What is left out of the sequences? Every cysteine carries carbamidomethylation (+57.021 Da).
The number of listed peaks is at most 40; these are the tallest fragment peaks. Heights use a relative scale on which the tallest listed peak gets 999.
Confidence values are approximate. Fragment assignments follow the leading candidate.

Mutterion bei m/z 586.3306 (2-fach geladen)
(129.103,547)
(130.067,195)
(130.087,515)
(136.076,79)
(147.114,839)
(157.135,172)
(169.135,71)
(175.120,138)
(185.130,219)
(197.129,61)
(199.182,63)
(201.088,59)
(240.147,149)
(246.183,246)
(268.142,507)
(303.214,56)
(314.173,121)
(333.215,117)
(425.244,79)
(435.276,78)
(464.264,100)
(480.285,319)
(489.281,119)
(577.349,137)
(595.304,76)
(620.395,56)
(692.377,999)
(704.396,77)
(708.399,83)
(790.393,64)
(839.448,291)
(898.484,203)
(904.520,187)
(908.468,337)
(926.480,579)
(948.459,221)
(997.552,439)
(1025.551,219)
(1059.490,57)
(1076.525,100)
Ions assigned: y1-H2O = 129.103, y1-NH3 = 130.087, y1 = 147.114, int PV-CO = 169.135, int PV = 197.129, a2 = 240.147, y2 = 246.183, b2 = 268.142, y3 = 333.215, int PVID = 425.244, b4 = 464.264, y4 = 480.285, b5 = 577.349, b6 = 692.377, y6 = 708.399, b7 = 839.448, a8 = 898.484, y8 = 904.520, b8-H2O = 908.468, b8 = 926.480, a9 = 997.552, b9 = 1025.551
Peptide: [Gln->pyro-Glu]-QRPVIDFSVK (confident, 99%)
Modified residues: cyclisation to pyroglutamate on the N-terminus | Intensity explained: 78% | Cleavages seen: 7 of 9 | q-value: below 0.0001 | Source protein: Methenyltetrahydrofolate synthase domain-containing protein (A0A8R2AK25) | Precursor neutral mass: 1170.647 Da | Order not shown by the fragments: Q1-R2, P3-V4
Probable co-eluting peptide: IAELAALQGTWDGEKR, 3+, precursor 586.65. Ions: y1 = 175.120, b2 = 185.130, y2 = 303.214, b3 = 314.173, y4 = 489.281, y6 = 790.393, y8 = 948.459, y9 = 1076.525

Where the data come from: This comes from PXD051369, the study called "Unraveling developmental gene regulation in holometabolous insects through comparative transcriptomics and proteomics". Sample: Bombyx mori. Sample details: material: whole animal; time: egg, freshly laid (white); stage: egg. enzyme=trypsin. Measured on Orbitrap Exploris 480 (HCD).